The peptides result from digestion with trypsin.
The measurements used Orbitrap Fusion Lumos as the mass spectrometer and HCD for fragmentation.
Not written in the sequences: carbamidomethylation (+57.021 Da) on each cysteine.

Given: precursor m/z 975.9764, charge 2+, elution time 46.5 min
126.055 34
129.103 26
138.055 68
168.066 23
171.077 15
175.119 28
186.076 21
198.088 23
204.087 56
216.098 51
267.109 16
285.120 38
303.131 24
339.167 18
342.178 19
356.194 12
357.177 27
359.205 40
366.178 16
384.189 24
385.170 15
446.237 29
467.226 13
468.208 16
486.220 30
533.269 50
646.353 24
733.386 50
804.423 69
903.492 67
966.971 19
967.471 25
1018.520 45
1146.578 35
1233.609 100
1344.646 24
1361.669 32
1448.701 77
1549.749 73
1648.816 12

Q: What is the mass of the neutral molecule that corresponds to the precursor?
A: 1949.938 Da, where the mass equals 2 times (m/z − 1.00728).

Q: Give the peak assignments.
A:
  175.119 y1
  198.088 b2-H2O
  216.098 b2
  285.120 b3-H2O
  303.131 b3
  342.178 y3-NH3
  359.205 y3
  384.189 b4-H2O
  385.170 b4-NH3
  446.237 y4
  486.220 b5-NH3
  533.269 y5
  646.353 y6
  733.386 y7
  804.423 y8
  903.492 y9
  966.971 precursor-H2O++
  967.471 precursor-H2O++ M+1
  1018.520 y10
  1146.578 y11
  1233.609 y12
  1344.646 y13-NH3
  1361.669 y13
  1448.701 y14
  1549.749 y15
  1648.816 y16

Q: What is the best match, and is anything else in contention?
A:
* QSSVTSQSQDVASLSSPSR (confidence 99%)